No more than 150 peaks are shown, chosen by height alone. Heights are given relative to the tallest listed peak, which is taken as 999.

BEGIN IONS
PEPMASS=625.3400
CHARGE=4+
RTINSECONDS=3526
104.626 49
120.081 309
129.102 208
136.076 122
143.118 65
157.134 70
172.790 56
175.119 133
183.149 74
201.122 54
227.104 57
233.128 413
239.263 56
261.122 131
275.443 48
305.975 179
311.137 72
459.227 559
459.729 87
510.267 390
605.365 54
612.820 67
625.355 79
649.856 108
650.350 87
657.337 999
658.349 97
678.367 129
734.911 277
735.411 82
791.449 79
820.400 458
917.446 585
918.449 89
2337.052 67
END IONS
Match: LPEKLDFKQGAAIGIPYFTAYR
Confidence: 90%
Chemical formula: C119H180N28O31 | Calculated mass: 2497.3369 Da | Intensity explained: 79% | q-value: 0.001 | Protein match: Quinone oxidoreductase (CRYZ, Q08257) | Position in protein: 117-138 | Organism: Homo sapiens | Measured neutral mass: 2497.331 Da | Order taken from the database: L1-A12, I13-G14, T19-Y21
Fragment ions: 120.08: F immonium | 136.08: Y immonium | 175.12: y1 | 183.15: a2 | 227.10: int. PE | 233.13: int. PY-CO | 261.12: int. PY | 311.14: int. YF | 459.23: y7++ | 459.73: y7++ isotope | 510.27: y4 | 649.86: b12++ | 657.34: y5 | 734.91: b14++ | 735.41: b14++ isotope | 791.45: b15++ | 820.40: y6 | 917.45: y7 | 918.45: y7 isotope

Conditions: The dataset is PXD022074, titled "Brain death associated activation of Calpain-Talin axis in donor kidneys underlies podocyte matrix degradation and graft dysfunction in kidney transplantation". Species: Homo sapiens. Conditions of this sample: run type: fraction series; material: kidney cortex biopsy, pooled; fraction: gel slice 16. The proteins were cleaved with trypsin. Measured on Q Exactive HF.